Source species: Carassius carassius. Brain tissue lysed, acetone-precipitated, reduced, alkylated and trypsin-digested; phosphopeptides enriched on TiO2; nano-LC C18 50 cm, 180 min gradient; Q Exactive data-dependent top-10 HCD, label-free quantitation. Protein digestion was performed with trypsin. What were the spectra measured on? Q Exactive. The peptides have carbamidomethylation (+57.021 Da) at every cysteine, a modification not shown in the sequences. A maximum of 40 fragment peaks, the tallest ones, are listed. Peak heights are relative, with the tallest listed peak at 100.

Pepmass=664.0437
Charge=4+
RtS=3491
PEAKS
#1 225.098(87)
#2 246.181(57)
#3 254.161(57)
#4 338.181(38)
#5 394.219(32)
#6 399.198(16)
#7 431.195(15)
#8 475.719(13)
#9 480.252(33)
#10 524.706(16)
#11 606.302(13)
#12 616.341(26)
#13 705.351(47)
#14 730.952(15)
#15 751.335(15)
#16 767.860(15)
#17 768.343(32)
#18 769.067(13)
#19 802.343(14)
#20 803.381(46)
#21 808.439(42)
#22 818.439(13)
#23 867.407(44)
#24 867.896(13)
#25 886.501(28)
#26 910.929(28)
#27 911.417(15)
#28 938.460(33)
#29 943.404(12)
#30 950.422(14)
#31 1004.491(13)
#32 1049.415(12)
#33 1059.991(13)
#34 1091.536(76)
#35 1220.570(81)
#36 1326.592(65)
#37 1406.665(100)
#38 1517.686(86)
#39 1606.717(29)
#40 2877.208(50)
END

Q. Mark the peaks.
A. 705.351 = y6, 818.439 = y7 +L, 1004.491 = y9 +AD, 1091.536 = y10 +S, 1220.570 = y11 +E, 1406.665 = y12 +W, 767.860 = y13(2+) +Q, 803.381 = y14(2+) +A, 867.407 = y16(2+) +GA, 910.929 = y17(2+) +S, 254.161 = b2 +RP, 524.706 = b10(2+), 1517.686 = y13-17, 394.219 = b4-98, 606.302 = b6-98, 950.422 = b10-98, 475.719 = b10-98(2+)

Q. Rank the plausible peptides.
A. RPAS(ph)PDESGAAQWESADLGTDERK
Estimated confidence: 0.99

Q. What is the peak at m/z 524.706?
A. m/z 524.706, ion b10(2+), the first 10 residues (RPASPDESGA), charge 2+.

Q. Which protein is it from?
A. Small acidic protein (LOC113118489, A0A6P6REC3, Carassius auratus), residues 13 to 36.

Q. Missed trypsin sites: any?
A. 1, located after R23.

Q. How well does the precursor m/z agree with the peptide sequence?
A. The calculated value is m/z 664.0436, and the resulting error is +0.1 ppm.